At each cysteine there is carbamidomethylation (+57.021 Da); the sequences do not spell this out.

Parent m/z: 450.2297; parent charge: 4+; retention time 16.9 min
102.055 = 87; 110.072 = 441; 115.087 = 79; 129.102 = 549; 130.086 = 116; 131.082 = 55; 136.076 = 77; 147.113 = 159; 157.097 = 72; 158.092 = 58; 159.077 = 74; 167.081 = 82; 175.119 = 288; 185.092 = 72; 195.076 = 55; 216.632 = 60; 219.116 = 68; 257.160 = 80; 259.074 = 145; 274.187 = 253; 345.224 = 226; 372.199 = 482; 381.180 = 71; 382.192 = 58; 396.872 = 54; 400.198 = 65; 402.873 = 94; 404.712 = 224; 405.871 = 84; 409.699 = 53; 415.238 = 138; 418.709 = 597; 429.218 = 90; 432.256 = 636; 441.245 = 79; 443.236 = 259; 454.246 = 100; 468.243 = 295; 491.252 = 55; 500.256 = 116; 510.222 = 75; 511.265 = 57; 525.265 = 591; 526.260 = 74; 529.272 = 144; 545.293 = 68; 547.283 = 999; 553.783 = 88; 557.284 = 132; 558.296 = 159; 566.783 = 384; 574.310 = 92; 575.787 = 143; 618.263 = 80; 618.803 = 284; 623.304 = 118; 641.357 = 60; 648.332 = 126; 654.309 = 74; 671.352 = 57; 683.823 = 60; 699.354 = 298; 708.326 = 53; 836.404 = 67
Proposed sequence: KAWGNNQDGVVASQPAR (90%)
Molecular formula: C76H120N26O25
Precursor mass error: -1.2 ppm
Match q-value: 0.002
Protein match: Synaptosomal-associated protein 25 (SNAP25, P60880)
Residues: 103-119
Order not shown by the fragments: K1-G4, N6-Q7, D8-A12, S13-A16
Peak assignments: 175.119 is y1, 443.236 is b4, 558.296 is y5, 557.284 is b5, 500.256 is y10++, 454.246 is y4-NH3, 654.309 is b6-NH3, 400.198 is b7++, 158.092 is y1-NH3, 491.252 is y10-H2O++

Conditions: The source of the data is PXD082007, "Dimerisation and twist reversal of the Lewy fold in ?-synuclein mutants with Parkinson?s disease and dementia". Source species: Homo sapiens. Protease: trypsin. Fragmentation method: HCD.